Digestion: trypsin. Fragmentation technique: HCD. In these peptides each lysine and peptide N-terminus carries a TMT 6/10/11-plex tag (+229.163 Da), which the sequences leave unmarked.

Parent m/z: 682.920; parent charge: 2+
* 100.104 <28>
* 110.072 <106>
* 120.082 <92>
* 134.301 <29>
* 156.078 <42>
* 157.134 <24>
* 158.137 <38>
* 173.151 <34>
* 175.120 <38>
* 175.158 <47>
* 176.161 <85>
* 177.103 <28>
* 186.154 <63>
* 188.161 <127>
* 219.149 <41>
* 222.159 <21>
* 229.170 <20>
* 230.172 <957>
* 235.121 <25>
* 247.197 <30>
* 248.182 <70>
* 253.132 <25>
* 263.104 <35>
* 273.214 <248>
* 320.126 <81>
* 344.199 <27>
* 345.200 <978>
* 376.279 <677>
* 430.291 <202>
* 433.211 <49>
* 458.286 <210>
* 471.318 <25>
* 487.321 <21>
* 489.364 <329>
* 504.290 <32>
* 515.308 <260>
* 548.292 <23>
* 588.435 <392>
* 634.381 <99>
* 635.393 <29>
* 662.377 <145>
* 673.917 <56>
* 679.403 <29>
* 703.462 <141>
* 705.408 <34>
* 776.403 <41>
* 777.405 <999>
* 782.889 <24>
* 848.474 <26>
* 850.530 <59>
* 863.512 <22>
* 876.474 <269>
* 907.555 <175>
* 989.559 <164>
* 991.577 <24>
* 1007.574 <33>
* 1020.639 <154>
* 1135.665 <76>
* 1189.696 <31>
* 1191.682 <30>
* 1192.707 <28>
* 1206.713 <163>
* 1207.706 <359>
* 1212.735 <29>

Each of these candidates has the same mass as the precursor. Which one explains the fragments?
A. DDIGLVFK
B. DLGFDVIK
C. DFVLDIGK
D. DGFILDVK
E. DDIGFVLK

Option B: DLGFDVIK.

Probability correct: 99%
Fragment matches:
| m/z | ion |
|---|---|
| 120.082 | immonium F |
| 230.172 | intact tag |
| 263.104 | internal FD |
| 320.126 | internal GFD |
| 345.200 | b1+ |
| 376.279 | y1+ |
| 430.291 | a2+ |
| 433.211 | internal LGFD |
| 458.286 | b2+ |
| 489.364 | y2+ |
| 515.308 | b3+ |
| 588.435 | y3+ |
| 634.381 | a4+ |
| 662.377 | b4+ |
| 673.917 | precursor-H2O++ |
| 703.462 | y4+ |
| 777.405 | b5+ |
| 848.474 | a6+ |
| 850.530 | y5+ |
| 876.474 | b6+ |
| 907.555 | y6+ |
| 989.559 | b7+ |
| 1020.639 | y7+ |